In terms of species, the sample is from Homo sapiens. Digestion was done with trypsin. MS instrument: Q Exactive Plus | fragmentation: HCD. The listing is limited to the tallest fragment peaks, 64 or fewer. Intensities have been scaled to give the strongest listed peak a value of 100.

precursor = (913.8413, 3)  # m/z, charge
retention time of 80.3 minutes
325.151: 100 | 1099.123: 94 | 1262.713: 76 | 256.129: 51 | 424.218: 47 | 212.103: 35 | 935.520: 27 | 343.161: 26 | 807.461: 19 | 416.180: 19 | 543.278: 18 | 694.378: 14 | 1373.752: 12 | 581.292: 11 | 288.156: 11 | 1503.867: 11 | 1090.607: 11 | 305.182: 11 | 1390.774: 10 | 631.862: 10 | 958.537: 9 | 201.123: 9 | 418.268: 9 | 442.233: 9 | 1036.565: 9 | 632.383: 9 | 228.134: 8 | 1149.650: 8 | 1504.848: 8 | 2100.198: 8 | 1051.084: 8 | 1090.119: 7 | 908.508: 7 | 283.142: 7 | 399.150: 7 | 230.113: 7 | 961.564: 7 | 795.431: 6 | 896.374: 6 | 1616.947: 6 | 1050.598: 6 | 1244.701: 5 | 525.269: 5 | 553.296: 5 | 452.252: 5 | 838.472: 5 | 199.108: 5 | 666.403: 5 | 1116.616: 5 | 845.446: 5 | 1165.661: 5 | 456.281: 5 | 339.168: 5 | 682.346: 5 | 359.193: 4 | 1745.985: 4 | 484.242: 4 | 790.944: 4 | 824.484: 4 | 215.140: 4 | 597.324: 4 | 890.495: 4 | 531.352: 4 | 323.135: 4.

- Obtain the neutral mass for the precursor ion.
  2738.502 Da [(m/z − 1.00728) × 3].

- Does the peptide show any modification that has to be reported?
  Yes, list acetylation on the N-terminus and a diglycine remnant of ubiquitin on K20.

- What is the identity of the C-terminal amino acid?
  Lysine, K.

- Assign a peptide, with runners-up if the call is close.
  1) (+42.01)-AAASVTPPGSLELLQPGFSK(+114.04)TLLGTK, 99%

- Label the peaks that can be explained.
  internal TP	199.11
y4-NH3 2+	201.12
internal AAS-H2O	212.10
internal TL	215.14
a3	228.13
internal AAS	230.11
b3	256.13
internal QPG	283.14
y3-NH3	288.16
y3	305.18
b4-H2O	325.15
internal PPGS	339.17
b4	343.16
internal ASVT	359.19
y4	418.27
b5-H2O	424.22
b5	442.23
internal PPGSL	452.25
internal PGSLE	484.24
b6-H2O	525.27
y5	531.35
b6	543.28
internal PPGSLE	581.29
internal PGSLEL	597.32
y11 2+	631.86
y8	961.56
y19 2+	1050.60
y20-H2O 2+	1090.12
y20 2+	1099.12
y21 2+	1149.65
y10	1165.66
y11-H2O	1244.70
y11	1262.71
y12-NH3	1373.75
y12	1390.77
y13	1503.87
y14	1616.95
y15	1745.99
y19	2100.20

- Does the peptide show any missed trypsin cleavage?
  Count: 0.